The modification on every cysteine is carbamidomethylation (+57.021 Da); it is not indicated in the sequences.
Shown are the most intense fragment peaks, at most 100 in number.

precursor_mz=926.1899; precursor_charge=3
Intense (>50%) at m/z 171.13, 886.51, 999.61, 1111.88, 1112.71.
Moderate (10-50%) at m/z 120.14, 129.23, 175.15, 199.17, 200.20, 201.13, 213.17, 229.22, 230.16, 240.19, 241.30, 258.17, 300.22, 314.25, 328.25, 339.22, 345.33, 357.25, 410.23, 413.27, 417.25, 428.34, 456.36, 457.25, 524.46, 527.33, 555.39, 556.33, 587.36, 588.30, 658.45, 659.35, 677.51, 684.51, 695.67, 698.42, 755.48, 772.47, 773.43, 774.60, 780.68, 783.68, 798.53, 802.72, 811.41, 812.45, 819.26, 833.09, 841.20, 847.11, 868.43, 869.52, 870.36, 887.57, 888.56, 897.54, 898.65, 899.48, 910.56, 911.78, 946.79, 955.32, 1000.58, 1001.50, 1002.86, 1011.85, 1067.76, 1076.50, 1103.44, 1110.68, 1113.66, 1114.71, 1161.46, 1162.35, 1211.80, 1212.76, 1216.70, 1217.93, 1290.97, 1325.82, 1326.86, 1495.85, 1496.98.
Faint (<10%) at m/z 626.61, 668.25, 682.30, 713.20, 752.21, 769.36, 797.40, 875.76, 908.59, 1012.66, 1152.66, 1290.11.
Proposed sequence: VVEQVAEILDGKGLNVLLNNAGILER (confidence 0.99)
Modified residues: none | Mass error: -0.6 ppm | Share of listed intensity explained: 59% | Species: Exaiptasia diaphana
Fragment assignments: [(171.13, "a(2)"), (175.15, "y(1)"), (199.17, "b(2)"), (300.22, "a(3)"), (328.25, "b(3)"), (417.25, "y(3)"), (456.36, "b(4)"), (457.25, "b(4) M+1"), (527.33, "a(5)"), (555.39, "b(5)"), (587.36, "y(5)"), (658.45, "y(6)"), (659.35, "y(6) M+1"), (755.48, "b(7)"), (772.47, "y(7)"), (773.43, "y(7) M+1"), (783.68, "b(15)++"), (812.45, "y(15)++"), (833.09, "b(16)++"), (841.20, "y(16)++"), (868.43, "b(8) or y(8)-H2O"), (869.52, "y(8)-NH3"), (870.36, "y(8)-NH3 M+1"), (886.51, "y(8)"), (887.57, "y(8) M+1"), (898.65, "y(17)++"), (955.32, "y(18)++"), (999.61, "y(9)"), (1000.58, "y(9) M+1"), (1011.85, "y(19)++"), (1111.88, "y(21)++"), (1112.71, "y(10)"), (1113.66, "y(10) M+1"), (1161.46, "y(22)++"), (1211.80, "y(11)"), (1212.76, "y(11) M+1"), (1325.82, "y(12)"), (1326.86, "y(12) M+1"), (1495.85, "y(14)"), (1496.98, "y(14) M+1")]

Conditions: The biological source of the sample is Exaiptasia diaphana. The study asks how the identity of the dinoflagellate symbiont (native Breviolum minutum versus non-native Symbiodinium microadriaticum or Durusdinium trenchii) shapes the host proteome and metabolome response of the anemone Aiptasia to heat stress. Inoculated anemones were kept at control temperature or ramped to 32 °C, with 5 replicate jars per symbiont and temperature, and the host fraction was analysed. Experimental condition: material: host tissue fraction (symbionts removed). Cleavage enzyme: trypsin. Instrument used: Orbitrap Fusion Lumos. Fragmentation used: HCD. Expect fragment mass errors of up to 0.5 m/z.